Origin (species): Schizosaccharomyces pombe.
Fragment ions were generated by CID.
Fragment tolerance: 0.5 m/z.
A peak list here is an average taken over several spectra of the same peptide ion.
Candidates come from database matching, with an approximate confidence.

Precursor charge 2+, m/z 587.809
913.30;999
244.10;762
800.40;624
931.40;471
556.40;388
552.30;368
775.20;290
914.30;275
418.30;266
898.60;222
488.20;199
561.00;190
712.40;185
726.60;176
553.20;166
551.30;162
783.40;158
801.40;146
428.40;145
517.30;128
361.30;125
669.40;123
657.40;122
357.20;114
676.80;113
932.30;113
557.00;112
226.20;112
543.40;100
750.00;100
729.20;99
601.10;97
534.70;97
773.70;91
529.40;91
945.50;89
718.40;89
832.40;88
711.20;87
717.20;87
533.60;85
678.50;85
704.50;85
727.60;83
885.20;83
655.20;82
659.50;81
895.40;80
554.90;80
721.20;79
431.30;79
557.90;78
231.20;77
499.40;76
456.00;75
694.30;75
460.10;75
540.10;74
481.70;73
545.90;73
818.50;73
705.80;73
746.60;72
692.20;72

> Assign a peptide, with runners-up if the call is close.
1) EFDGGLQAIPK - 99%

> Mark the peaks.
244.10 y2 | 800.40 b8-H2O | 931.40 b9 | 556.40 y5 | 898.60 y9 | 488.20 b5-H2O | 783.40 y8 | 801.40 b8-H2O+i | 428.40 y4 | 669.40 y6 | 357.20 y3 | 932.30 b9+i | 226.20 y2-H2O | 729.20 b7-H2O | 818.50 b8

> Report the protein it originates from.
Zinc-type alcohol dehydrogenase-like protein C2E1P3.01 (SPAC2E1P3.01, Q9P7F4), residues 318 to 328.